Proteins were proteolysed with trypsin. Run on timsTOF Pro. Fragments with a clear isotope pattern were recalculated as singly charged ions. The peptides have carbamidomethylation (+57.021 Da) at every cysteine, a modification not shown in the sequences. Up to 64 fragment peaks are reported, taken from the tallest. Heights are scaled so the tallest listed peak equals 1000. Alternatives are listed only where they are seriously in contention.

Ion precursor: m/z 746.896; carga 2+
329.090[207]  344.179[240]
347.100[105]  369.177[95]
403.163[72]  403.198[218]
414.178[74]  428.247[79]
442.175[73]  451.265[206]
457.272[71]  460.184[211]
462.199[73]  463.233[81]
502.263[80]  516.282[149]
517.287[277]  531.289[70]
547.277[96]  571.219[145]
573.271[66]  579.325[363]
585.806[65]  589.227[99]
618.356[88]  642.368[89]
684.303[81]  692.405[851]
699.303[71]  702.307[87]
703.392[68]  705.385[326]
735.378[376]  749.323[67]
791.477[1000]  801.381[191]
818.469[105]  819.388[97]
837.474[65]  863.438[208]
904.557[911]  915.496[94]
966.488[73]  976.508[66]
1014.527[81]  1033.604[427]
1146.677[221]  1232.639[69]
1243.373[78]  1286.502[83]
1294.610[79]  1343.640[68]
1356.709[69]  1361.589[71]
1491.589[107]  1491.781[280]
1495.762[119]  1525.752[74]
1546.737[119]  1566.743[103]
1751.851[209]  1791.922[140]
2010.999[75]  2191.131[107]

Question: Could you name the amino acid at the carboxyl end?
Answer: R = arginine.

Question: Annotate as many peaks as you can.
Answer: y3 +YLR = 451.265; y4 +Q = 579.325; y5 +L = 692.405; y6 +V = 791.477; y7 +I = 904.557; y8 +E = 1033.604; y9 +L = 1146.677; b3 +EGC = 347.100; b4 +L = 460.184; b5 +E = 589.227; b6 +I = 702.307; b7 +V = 801.381; b3-H2O = 329.090; b4-H2O = 442.175; b5-H2O = 571.219; b6-H2O = 684.303; int CLE = 403.163

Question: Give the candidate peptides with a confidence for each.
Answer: EGCLEIVLQYLR (0.99)

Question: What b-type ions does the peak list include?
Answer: b3, b4, b5, b6 and b7.

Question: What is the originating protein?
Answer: HEAT repeat-containing protein 3 (Heatr3, Q8BQM4), residues 183 to 194.